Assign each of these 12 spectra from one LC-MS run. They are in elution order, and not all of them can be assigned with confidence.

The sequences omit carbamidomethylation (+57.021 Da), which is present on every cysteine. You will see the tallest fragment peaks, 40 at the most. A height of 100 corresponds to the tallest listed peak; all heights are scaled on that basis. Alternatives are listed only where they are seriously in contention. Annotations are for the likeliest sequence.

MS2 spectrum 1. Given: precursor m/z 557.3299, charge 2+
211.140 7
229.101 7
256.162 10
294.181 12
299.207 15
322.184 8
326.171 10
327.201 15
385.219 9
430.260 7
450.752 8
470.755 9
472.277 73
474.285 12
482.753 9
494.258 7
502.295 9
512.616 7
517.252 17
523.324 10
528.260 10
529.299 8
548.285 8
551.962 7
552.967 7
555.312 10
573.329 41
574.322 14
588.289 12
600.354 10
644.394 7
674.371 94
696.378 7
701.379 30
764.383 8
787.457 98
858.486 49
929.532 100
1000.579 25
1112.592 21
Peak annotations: 472.28: y4+, 573.33: y5+, 674.37: y6+, 787.46: y7+, 858.49: y8+, 929.53: y9+, 1000.58: y10+, 256.16: b3+, 327.20: b4+, 555.31: y5-H2O+, 385.22: y7-H2O++, 523.32: b6-H2O+, 299.21: a4+, 326.17: int. PEV
First choice: LAAALTTPEVK, probability 99%
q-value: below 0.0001

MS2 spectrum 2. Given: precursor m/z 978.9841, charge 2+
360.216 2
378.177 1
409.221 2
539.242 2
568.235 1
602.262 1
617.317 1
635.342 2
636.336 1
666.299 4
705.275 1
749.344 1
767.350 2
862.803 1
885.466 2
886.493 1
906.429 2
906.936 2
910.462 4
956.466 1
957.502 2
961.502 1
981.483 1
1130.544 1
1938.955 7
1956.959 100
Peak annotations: 635.34: y6+, 885.47: y8+, 910.46: y17++, 666.30: b6+, 767.35: b7+, 617.32: y6-H2O+, 749.34: b7-H2O+, 1956.96: prec+
First choice: HADGWVTAYAHLSSTNVK, probability 90%
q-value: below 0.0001

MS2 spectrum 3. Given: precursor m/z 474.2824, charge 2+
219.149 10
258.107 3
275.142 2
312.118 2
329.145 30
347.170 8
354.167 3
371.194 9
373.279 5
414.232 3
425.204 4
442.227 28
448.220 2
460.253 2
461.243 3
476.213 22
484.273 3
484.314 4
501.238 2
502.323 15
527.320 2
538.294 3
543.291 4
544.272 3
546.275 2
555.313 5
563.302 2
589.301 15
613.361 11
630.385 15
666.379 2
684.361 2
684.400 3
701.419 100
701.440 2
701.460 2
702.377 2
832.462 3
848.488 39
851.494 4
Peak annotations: 373.28: y3+, 502.32: y4+, 630.39: y5+, 701.42: y6+, 848.49: y7+, 484.31: y4-H2O+, 613.36: y5-NH3+, 219.15: a2+, 258.11: int. QE, 329.15: int. AQE, 347.17: int. FAQ, 371.19: int. QEL, 442.23: int. AQEL, 476.21: int. FAQE, 484.27: int. QELI
First choice: VFAQELIK, probability 99%
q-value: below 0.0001

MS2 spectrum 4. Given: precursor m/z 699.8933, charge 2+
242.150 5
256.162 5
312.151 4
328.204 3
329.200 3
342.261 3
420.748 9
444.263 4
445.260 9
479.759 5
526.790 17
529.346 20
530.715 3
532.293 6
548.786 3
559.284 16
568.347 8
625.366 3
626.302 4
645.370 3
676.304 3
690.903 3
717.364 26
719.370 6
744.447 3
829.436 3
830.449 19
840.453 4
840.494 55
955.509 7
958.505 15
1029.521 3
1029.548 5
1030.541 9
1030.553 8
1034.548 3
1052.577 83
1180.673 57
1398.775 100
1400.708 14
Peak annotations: 529.35: y5+, 840.49: y8+, 420.75: y8++, 955.51: y9+, 1052.58: y10+, 526.79: y10++, 1180.67: y11+, 444.26: b4+, 559.28: b5+, 1034.55: y10-H2O+, 329.20: b3-H2O+, 1398.78: prec+, 242.15: int. AGL
First choice: AFKPDPVDAGLIR, probability 90%
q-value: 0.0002
Apparently also in the isolation window: ALALAQLGQSQAAR, 2+, precursor 699.40. Ions: 568.35: b6+, 717.36: y7+, 830.45: y8+, 958.51: y9+, 1029.55: y10+

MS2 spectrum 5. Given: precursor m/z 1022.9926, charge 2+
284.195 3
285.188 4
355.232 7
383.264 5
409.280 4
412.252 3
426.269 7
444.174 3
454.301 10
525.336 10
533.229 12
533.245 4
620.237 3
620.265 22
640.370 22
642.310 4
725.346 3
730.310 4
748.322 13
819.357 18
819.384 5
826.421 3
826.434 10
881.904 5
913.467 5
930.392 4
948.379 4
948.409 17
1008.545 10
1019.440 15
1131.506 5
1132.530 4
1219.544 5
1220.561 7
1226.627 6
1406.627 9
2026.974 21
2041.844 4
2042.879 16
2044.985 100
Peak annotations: 533.23: y5+, 620.27: y6+, 748.32: y7+, 819.36: y8+, 948.41: y9+, 1019.44: y10+, 1132.53: y11+, 1219.54: y12+, 284.20: b3+, 383.26: b4+, 454.30: b5+, 525.34: b6+, 640.37: b7+, 826.43: b9+, 913.47: b10+, 1226.63: b13+, 730.31: y7-H2O+, 930.39: y9-H2O+, 1008.55: b11-H2O+, 2044.99: prec+, 355.23: int. ALVA
First choice: VALVAADGESLAEAQSDADGR, probability 99%
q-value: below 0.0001

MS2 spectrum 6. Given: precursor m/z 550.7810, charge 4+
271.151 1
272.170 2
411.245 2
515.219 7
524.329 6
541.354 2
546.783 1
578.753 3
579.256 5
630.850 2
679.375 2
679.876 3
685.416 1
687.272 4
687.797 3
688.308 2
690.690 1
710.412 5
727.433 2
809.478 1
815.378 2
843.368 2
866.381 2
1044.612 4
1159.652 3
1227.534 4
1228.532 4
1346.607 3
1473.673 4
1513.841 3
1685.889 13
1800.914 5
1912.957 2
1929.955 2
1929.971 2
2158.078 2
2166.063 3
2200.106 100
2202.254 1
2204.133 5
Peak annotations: 272.17: y2+, 541.35: y4+, 727.43: y5+, 1044.61: y8+, 1159.65: y9+, 630.85: y10++, 679.38: y11++, 1513.84: y12+, 1685.89: y14+, 1800.91: y15+, 1929.96: y16+, 271.15: b3+, 515.22: b5+, 687.27: b7+, 843.37: b8+, 578.75: b11++, 1227.53: b12+, 687.80: b13++, 1473.67: b14+, 411.25: y3-NH3+, 524.33: y4-NH3+, 710.41: y5-NH3+, 809.48: y6-NH3+, 1912.96: y16-NH3+, 815.38: a8+, 2200.11: prec+, 679.88: y11++ isotope, 1228.53: b12+ isotope
First choice: GGREDGDRPTDAFVWIRPR, probability 99%
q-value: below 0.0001

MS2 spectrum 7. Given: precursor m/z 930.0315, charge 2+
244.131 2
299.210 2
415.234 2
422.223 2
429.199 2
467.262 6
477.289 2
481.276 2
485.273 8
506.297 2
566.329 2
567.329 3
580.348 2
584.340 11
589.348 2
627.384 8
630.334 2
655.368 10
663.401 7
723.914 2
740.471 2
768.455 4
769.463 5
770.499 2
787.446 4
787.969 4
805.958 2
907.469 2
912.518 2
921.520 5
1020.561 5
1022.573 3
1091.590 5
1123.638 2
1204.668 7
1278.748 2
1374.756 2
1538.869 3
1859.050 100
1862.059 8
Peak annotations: 422.22: y4+, 663.40: y6+, 907.47: y8+, 1020.56: y9+, 1091.59: y10+, 1204.67: y11+, 787.45: y15++, 485.27: b5+, 584.34: b6+, 655.37: b7+, 768.46: b8+, 1538.87: b15+, 467.26: b5-H2O+, 566.33: b6-H2O+, 627.38: a7+, 921.52: prec-NH3++, 1859.05: prec+, 429.20: int. AIED
First choice: GIDKAVAIAIEDIKTSSK, probability 99%
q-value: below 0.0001

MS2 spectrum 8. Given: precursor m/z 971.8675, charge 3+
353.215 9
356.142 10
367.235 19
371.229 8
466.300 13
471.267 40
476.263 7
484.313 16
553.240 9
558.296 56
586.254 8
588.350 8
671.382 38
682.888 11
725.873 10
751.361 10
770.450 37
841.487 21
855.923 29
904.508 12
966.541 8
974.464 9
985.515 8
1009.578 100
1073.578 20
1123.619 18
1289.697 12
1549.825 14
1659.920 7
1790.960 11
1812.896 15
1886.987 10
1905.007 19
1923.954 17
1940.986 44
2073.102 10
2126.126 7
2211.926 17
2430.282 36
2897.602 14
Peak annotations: 471.27: y4+, 558.30: y5+, 671.38: y6+, 770.45: y7+, 841.49: y8+, 1009.58: y10+, 1123.62: y11+, 682.89: y13++, 2430.28: y24+, 484.31: b5+, 725.87: b15++, 1549.83: b16+, 1790.96: b18+, 1905.01: b19+, 2073.10: b21+, 367.24: b4-H2O+, 466.30: b5-H2O+, 1886.99: b19-H2O+, 2126.13: b22-H2O+, 371.23: int. TGVL
First choice: VALTVPSDHVVSSTGVLQNPAAVLSPAQR, probability 90%
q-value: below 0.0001

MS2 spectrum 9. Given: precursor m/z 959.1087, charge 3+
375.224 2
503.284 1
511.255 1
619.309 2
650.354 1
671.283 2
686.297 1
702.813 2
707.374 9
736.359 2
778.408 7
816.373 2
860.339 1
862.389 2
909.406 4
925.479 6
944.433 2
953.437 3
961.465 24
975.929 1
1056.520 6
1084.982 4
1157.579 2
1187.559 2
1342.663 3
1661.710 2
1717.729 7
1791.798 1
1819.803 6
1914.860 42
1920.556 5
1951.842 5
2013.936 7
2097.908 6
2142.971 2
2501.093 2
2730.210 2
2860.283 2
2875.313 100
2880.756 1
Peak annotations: 375.22: y3+, 503.28: y4+, 650.35: y5+, 707.37: y6+, 778.41: y7+, 925.48: y8+, 1056.52: y9+, 1187.56: y10+, 702.81: y12++, 1661.71: y14+, 909.41: y16++, 1914.86: y17+, 2013.94: y18+, 2142.97: y19+, 619.31: b5+, 862.39: b7+, 961.47: b8+, 1157.58: b10+, 1342.66: b12+, 736.36: b13++, 816.37: b14++, 1819.80: b16+, 975.93: b17++, 2097.91: b18+, 1084.98: b19++, 2501.09: b22+, 944.43: b8-NH3+, 1791.80: a16+, 953.44: prec-NH3+++, 2875.31: prec+, 511.26: int. PVGQE, 671.28: int. PVGQEC
First choice: FKDEVNEVPVGQECGMMFAGFQDIK, probability 99%
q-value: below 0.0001

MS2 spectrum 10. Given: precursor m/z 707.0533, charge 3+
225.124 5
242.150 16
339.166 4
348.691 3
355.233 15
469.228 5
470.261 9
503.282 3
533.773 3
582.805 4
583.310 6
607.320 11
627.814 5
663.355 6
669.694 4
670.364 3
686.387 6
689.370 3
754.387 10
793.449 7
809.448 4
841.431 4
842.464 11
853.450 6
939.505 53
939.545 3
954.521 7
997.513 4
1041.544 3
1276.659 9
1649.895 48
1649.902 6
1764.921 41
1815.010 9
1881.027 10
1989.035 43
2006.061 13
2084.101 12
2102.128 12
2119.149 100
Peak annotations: 503.28: y4+, 842.46: y7+, 1649.90: y14+, 1764.92: y15+, 939.51: y16++, 2006.06: y17+, 242.15: b2+, 355.23: b3+, 470.26: b4+, 582.81: b10++, 1989.04: y17-NH3+, 225.12: b2-NH3+, 2119.15: prec+, 469.23: int. PLEE
First choice: IQIDPM(ox)ITHVLPLEEINK, probability 90%
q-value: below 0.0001

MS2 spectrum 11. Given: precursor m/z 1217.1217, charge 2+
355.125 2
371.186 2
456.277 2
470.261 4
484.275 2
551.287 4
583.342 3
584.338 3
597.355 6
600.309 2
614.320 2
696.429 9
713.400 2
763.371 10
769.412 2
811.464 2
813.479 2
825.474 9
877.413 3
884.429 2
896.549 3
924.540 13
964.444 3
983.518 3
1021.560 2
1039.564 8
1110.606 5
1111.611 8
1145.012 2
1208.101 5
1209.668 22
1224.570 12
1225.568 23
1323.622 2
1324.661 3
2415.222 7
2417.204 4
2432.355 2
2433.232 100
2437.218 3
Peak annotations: 551.29: y4+, 763.37: y6+, 877.41: y7+, 964.44: y8+, 1224.57: y10+, 1323.62: y11+, 484.28: b5+, 597.36: b6+, 696.43: b7+, 825.47: b8+, 924.54: b9+, 1039.56: b10+, 1110.61: b11+, 1209.67: b12+, 1021.56: b10-H2O+, 456.28: a5+, 1208.10: prec-H2O++, 2433.23: prec+
First choice: LLGAELVEVDAVPYSNPDNYVR, probability 99%
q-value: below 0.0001

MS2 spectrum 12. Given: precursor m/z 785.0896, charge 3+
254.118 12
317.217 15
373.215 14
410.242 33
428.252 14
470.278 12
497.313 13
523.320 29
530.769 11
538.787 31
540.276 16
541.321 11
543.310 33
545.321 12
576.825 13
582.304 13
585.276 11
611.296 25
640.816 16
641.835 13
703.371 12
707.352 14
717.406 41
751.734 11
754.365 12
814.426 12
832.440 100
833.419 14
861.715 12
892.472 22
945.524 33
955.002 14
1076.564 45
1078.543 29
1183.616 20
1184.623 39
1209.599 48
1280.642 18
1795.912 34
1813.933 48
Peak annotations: 317.22: y3+, 543.31: y5+, 1183.62: y11+, 428.25: b4+, 1795.91: y17-NH3+, 955.00: y18-NH3++, 410.24: b4-H2O+, 523.32: b5-H2O+
First choice: VNTILPGIFNTPLMNNAPEAVK, probability 60%

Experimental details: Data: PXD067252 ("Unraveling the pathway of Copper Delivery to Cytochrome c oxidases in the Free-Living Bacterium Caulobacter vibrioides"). The sample originates from Caulobacter vibrioides NA1000. Recorded for this sample: strain: NA1000; material: whole cells. Digestion of the proteins employed trypsin. Instrument used: timsTOF Pro.